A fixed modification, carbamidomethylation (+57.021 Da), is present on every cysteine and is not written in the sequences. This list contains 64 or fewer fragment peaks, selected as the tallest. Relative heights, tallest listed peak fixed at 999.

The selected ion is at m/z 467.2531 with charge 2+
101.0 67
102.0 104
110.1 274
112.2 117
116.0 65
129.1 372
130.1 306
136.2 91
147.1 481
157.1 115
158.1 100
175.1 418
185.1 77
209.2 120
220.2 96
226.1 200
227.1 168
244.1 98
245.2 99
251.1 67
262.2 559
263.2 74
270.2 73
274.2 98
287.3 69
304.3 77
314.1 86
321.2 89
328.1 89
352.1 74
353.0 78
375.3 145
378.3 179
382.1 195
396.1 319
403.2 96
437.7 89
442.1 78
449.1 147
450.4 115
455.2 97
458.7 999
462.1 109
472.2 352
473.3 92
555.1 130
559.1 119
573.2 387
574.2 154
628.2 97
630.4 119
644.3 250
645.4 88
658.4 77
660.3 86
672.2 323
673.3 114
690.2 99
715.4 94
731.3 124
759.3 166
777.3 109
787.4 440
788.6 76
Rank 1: RLSDTVDK 65% or RSLDSIDK 20% or anything else 15%
More than one peptide fits the precursor and some of the fragments.
Observed mass: 932.492 Da
Peaks accounted for, assuming the first: 129.1 a1+; 147.1 y1+; 244.1 y2-H2O+; 262.2 y2+; 270.2 b2+; 287.3 b5++; 455.2 b4-NH3+; 458.7 precursor-H2O++; 462.1 y4+; 472.2 b4+; 473.3 b4+ iso1; 573.2 b5+; 574.2 b5+ iso1; 777.3 y7+; 787.4 b7+; 788.6 b7+ iso1

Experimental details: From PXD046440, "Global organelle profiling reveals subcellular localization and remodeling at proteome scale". Species listed for the study: Homo sapiens and Human coronavirus OC43. Sample conditions: strain: HEK293; material: cells. The proteins underwent trypsin digestion. How were the spectra acquired? On Orbitrap Fusion Lumos, using HCD. Expect fragment mass errors of up to 0.5 m/z.